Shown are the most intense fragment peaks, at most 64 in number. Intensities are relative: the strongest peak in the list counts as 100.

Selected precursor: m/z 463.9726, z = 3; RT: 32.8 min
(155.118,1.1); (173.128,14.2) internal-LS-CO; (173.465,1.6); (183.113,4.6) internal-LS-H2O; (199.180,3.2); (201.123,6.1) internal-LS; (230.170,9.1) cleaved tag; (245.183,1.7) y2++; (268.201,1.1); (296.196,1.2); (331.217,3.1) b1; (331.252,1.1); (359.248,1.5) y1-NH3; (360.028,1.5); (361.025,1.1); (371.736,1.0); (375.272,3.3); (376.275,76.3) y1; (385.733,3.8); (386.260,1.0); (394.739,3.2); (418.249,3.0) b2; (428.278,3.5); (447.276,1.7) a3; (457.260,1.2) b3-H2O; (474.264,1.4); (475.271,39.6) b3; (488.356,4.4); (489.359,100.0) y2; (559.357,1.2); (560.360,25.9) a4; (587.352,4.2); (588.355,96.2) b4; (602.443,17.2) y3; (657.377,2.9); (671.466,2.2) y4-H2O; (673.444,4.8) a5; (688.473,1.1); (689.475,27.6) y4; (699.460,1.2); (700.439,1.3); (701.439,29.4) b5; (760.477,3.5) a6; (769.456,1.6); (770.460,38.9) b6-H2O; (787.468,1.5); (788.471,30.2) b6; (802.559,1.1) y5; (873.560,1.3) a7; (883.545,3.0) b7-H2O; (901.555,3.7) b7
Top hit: (tmt)-TSGLLSLLK(tmt) [0.99]
Modified residues: a TMT 6/10/11-plex tag on the N-terminus and a TMT 6/10/11-plex tag on K9 | Chemical formula: C58[13C]8H118N12[15N]2O17 | Error: -3.5 ppm | Protein match: Aminopeptidase (CTHT_0067310, G0SGR7) | Protein's organism: Chaetomium thermophilum

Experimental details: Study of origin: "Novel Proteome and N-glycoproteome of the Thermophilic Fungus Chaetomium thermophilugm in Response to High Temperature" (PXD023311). Sample species: Thermochaetoides thermophila. The sample: strain: CGMCC 3.17990; material: mycelium; medium: CCM medium; time: 3 days growth; temperature: 30, 50 and 55 °C mixed in one TMT set; fraction: 18. Cleaved with trypsin. MS instrument: Q Exactive Plus | fragmentation: HCD.